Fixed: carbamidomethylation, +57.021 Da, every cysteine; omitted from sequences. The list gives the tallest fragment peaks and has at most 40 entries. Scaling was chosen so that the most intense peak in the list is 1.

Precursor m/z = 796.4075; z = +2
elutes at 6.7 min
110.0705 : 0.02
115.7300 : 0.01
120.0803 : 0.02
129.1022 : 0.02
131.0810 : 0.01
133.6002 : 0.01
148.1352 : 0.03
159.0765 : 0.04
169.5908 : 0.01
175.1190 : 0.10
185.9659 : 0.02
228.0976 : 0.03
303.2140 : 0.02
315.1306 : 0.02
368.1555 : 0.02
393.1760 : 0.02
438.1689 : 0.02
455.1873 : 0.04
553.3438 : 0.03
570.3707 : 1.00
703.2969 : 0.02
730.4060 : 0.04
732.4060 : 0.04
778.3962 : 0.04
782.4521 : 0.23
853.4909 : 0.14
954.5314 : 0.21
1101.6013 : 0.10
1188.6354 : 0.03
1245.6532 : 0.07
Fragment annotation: 175.1190 -> y1; 303.2140 -> y2; 570.3707 -> y5; 782.4521 -> y7; 853.4909 -> y8; 954.5314 -> y9; 1101.6013 -> y10; 1188.6354 -> y11; 1245.6532 -> y12; 159.0765 -> b2; 553.3438 -> y5-NH3; 228.0976 -> b3-H2O; 131.0810 -> a2; 393.1760 -> int(TGSF); 120.0803 -> F immonium
ID: ASSTGSFTAPDPGLKR 99%
Chemical formula: C68H110N20O24 | Calculated mass: 1590.8002 Da | Precursor error: +0.2 ppm | Explained intensity: 85% | Backbone bonds with an ion: 10 of 15 | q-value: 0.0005

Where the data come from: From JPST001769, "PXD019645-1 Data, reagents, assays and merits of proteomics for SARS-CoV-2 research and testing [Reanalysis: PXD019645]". The enzyme used for digestion was trypsin. Spectrometer: Orbitrap Fusion Lumos.